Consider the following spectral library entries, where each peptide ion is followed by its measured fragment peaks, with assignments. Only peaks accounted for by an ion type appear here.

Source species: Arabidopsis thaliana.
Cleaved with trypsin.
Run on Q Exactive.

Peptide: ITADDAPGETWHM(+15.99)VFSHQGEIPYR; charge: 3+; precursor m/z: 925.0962
548.323	5	y_4
734.387	7	y_6
776.887	5	y_13-CH4SO^2
808.890	6	y_13^2
862.442	7	y_7
887.402	4	y_23^3
901.930	5	y_14^2
920.453	4	y_15-CH4SO^2
952.451	7	y_15^2
999.503	6	y_8
1013.484	6	y_17-CH4SO^2
1045.484	10	y_17^2
1062.011	64	y_18-CH4SO^2
1085.006	9	y_18-H2O^2
1086.532	14	y_9
1094.010	100	y_18^2
1097.529	16	y_19-CH4SO^2
1129.527	22	y_19^2
1155.042	10	y_20-CH4SO^2
1187.042	15	y_20^2
1212.557	13	y_21-CH4SO^2
1233.602	18	y_10
1244.558	17	y_21^2
1248.073	26	y_22-CH4SO^2
1280.073	32	y_22^2
1298.600	9	y_23-CH4SO^2
1330.601	15	y_23^2
1332.669	16	y_11
1415.711	17	y_12-CH4SO
1479.711	8	y_12
1552.768	12	y_13-CH4SO
1616.765	8	y_13
Confidence: very strong, 99%

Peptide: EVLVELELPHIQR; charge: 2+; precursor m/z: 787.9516
416.263	4	y_3
423.262	5	b_4-H2O
441.274	5	b_4
503.295	2	y_8^2
552.311	5	b_5-H2O
570.319	6	b_5
617.350	5	y_10^2
633.349	3	y_5-NH3
650.374	60	y_5
673.893	7	y_11^2
683.403	5	b_6
763.460	28	y_6
779.442	2	parent-NH3^2
812.438	6	b_7
874.497	3	y_7-H2O
892.502	39	y_7
1005.588	51	y_8
1022.562	5	b_9
1116.619	8	y_9-H2O
1134.630	100	y_9
1233.699	53	y_10
1346.789	27	y_11
Confidence: very strong, 99%

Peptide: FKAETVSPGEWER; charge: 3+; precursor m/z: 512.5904
387.187	53	y_6^2
430.698	8	y_7^2
490.243	22	y_3
559.294	9	b_5-H2O
577.299	13	b_5
619.286	15	y_4
658.363	5	b_6-H2O
676.305	82	y_5
773.362	100	y_6
860.391	27	y_7
Confidence: very strong, 99%

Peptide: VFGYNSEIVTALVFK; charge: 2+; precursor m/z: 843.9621
506.339	7	y_4
577.372	12	y_5
678.423	22	y_6
777.494	45	y_7
890.575	34	y_8
1019.615	17	y_9
1106.647	54	y_10
1220.684	72	y_11
1440.781	100	y_13
Confidence: very strong, 99%

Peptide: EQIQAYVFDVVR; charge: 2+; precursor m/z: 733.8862
353.187	14	b_3-H2O
373.253	13	y_3
552.272	12	b_5-H2O
635.349	25	y_5
897.485	75	y_7
968.522	100	y_8
1079.554	30	y_9-NH3
1096.581	71	y_9
1209.669	59	y_10
Confidence: very strong, 99%